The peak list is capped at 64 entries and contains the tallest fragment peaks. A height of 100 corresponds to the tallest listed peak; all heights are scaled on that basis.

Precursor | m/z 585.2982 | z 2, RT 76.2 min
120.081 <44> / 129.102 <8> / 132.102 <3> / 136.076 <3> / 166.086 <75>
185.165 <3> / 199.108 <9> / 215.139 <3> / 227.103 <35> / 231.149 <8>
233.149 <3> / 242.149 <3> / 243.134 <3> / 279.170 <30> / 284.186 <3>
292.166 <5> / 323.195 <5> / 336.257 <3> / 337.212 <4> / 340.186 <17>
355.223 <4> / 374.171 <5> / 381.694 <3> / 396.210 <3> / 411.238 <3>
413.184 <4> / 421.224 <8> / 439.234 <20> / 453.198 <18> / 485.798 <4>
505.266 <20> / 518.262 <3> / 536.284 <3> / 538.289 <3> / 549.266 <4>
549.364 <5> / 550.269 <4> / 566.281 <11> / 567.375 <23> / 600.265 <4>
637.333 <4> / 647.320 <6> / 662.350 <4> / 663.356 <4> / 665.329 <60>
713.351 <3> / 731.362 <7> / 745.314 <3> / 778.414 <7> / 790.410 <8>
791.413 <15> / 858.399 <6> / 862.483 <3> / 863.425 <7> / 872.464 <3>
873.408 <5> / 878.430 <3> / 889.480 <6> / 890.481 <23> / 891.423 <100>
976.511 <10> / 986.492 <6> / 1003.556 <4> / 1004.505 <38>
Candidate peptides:
- KYFPEPELF 0.99
Mods: none
From protein: 24-hydroxycholesterol 7-alpha-hydroxylase (CYP39A1, Q9NYL5)
Protein positions: 377-385
Protein's organism: Homo sapiens
Neutral mass: 1168.582 Da
Residues whose order the peaks leave open: K1-Y2
Fragment matches:
120.081 <44> imm. F / 129.102 <8> n/a / 132.102 <3> n/a / 136.076 <3> imm. Y / 166.086 <75> y1
185.165 <3> n/a / 199.108 <9> internal PE-CO / 215.139 <3> internal EL-CO / 227.103 <35> internal PE / 231.149 <8> n/a
233.149 <3> n/a / 242.149 <3> n/a / 243.134 <3> internal EL / 279.170 <30> y2 / 284.186 <3> n/a
292.166 <5> b2 / 323.195 <5> n/a / 336.257 <3> n/a / 337.212 <4> n/a / 340.186 <17> internal PEL
355.223 <4> n/a / 374.171 <5> internal FPE / 381.694 <3> b6++ / 396.210 <3> n/a / 411.238 <3> a3
413.184 <4> n/a / 421.224 <8> b3-H2O / 439.234 <20> b3 / 453.198 <18> internal PEPE / 485.798 <4> n/a
505.266 <20> y4 / 518.262 <3> n/a / 536.284 <3> b4 / 538.289 <3> n/a / 549.266 <4> n/a
549.364 <5> n/a / 550.269 <4> n/a / 566.281 <11> internal PEPEL / 567.375 <23> n/a / 600.265 <4> n/a
637.333 <4> a5 / 647.320 <6> b5-H2O / 662.350 <4> n/a / 663.356 <4> n/a / 665.329 <60> b5
713.351 <3> y6-H2O / 731.362 <7> y6 / 745.314 <3> n/a / 778.414 <7> n/a / 790.410 <8> n/a
791.413 <15> n/a / 858.399 <6> n/a / 862.483 <3> n/a / 863.425 <7> a7 / 872.464 <3> n/a
873.408 <5> b7-H2O / 878.430 <3> y7 / 889.480 <6> n/a / 890.481 <23> n/a / 891.423 <100> b7
976.511 <10> a8 / 986.492 <6> b8-H2O / 1003.556 <4> n/a / 1004.505 <38> b8
Likely also present: KYQELQVLF (2+), giving b4 549.266, b5 662.350, b6 790.410, b7 889.480

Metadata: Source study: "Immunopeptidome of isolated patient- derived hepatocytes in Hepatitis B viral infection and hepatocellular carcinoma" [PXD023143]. The analysed material came from Homo sapiens. Recorded for this sample: extract: HLA-I bound peptides (immunoprecipitation). No protease step here; the peptides were measured undigested. How were the spectra acquired? On Orbitrap Fusion Lumos, using HCD.